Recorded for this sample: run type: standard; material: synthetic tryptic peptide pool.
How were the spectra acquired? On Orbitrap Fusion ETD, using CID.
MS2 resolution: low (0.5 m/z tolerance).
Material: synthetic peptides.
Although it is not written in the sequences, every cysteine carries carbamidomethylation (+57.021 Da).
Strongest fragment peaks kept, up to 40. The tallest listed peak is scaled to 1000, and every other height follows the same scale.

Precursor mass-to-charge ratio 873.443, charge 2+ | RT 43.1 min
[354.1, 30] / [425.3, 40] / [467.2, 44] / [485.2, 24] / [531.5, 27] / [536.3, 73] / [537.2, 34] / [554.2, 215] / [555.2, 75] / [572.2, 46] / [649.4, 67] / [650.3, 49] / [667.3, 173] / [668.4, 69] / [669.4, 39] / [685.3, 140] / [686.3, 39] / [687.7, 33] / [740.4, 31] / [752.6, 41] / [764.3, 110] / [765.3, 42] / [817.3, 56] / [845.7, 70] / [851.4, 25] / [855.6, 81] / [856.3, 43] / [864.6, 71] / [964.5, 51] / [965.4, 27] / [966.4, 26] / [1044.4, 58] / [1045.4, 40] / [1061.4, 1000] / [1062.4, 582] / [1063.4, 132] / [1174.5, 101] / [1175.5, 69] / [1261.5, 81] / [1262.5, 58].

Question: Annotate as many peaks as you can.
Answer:
y6 764.3
y9 +PSL 1061.4
y10 +L 1174.5
y11 +S 1261.5
b4 485.2
b5 +S 572.2
b6 +L 685.3
y9-NH3 1044.4
b3-H2O 354.1
b4-H2O 467.2
b5-H2O 554.2
b6-H2O 667.3
b8-H2O 851.4
b6-H2O 13C 668.4
b6 13C 686.3
y6 13C 765.3
y9-NH3 13C 1045.4
y9 13C 1062.4
y10 13C 1175.5
y11 13C 1262.5

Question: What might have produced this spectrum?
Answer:
- ELELSLPSLNQNM(+15.99)NK | 0.99

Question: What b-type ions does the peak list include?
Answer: b4, b5 and b6.

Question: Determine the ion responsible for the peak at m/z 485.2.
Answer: Assignment for m/z 485.2: b4, i.e. the first 4 residues (ELEL), charge 1+.

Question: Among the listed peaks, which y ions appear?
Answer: y6, y9, y10 and y11.